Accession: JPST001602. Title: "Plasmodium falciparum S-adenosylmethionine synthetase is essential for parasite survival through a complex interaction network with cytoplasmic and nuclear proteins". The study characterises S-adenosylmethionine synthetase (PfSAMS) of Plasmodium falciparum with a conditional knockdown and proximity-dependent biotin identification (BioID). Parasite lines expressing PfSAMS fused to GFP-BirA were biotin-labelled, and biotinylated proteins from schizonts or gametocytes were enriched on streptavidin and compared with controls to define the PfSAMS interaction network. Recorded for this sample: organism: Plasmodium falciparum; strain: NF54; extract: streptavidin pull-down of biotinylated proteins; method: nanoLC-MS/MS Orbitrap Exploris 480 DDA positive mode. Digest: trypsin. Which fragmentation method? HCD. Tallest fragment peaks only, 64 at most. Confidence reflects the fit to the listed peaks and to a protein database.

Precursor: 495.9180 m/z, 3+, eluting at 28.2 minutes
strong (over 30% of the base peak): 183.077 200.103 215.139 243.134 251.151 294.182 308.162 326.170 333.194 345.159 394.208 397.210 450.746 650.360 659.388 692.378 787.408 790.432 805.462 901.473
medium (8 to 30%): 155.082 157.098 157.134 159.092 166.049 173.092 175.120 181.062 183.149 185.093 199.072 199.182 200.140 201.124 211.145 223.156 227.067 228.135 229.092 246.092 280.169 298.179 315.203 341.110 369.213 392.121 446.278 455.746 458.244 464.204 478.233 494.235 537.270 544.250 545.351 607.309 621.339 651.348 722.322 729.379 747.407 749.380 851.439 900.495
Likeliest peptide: EDNNIIHLNEFK
Estimated confidence: 99%
Monoisotopic mass: 1484.7260 Da
Precursor mass error: +4.2 ppm
Explained intensity: 18%
Cleavages seen: 6 of 11
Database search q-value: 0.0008
Observed mass: 1484.732 Da
Fragment ions: 394.208 y6²⁺, 787.408 y6, 650.360 y5, 294.182 y2, 450.746 y7²⁺, 621.339 y10²⁺, 227.067 b2-H2O, 537.270 y4, 900.495 y7, 341.110 b3-H2O